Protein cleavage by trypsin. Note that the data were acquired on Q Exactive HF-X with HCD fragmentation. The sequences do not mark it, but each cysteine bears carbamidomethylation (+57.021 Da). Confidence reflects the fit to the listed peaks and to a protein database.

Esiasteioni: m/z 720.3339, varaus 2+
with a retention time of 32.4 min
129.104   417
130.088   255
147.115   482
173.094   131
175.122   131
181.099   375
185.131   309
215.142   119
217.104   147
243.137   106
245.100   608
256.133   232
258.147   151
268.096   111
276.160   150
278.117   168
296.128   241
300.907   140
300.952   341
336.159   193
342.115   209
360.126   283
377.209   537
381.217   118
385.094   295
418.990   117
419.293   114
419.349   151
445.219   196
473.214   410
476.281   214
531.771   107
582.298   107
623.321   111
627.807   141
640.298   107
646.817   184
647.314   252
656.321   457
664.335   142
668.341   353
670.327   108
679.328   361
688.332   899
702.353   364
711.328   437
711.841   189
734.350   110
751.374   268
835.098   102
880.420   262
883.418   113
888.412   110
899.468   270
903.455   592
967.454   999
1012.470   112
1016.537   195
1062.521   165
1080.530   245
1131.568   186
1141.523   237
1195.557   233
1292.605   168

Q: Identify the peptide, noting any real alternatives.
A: M(ox)PDISEQM(ox)VTEK (almost certain, 99%)

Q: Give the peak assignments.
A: 129.104 -> y1-18 | 130.088 -> y1-17 | 147.115 -> y1 | 181.099 -> b2-64 | 217.104 -> a2 | 245.100 -> b2 | 258.147 -> y2-18 | 276.160 -> y2 | 296.128 -> b3-64 | 342.115 -> b3-18 | 360.126 -> b3 | 377.209 -> y3 | 445.219 -> a4 | 473.214 -> b4 | 476.281 -> y4 | 531.771 -> y9-18(2+) | 623.321 -> y5 | 646.817 -> y11(2+) | 647.314 -> y11(2+) 13C | 688.332 -> p-64(2+) | 711.328 -> p-18(2+) | 734.350 -> y6-17 | 751.374 -> y6 | 880.420 -> y7 | 903.455 -> y8-64 | 967.454 -> y8 | 1016.537 -> y9-64 | 1062.521 -> y9-18 | 1080.530 -> y9 | 1131.568 -> y10-64 | 1195.557 -> y10 | 1292.605 -> y11

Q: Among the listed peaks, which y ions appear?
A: y1, y2, y3, y4, y5, y6, y7, y8, y9, y10 and y11.

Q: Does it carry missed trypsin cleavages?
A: No, none.

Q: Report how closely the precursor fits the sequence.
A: The m/z calculates to 720.3233, so the error is +14.8 ppm.

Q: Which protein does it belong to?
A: Iron-sulfur oxidase component (lutA, A0A1D2K8Z4, Brochothrix thermosphacta), residues 181 to 192.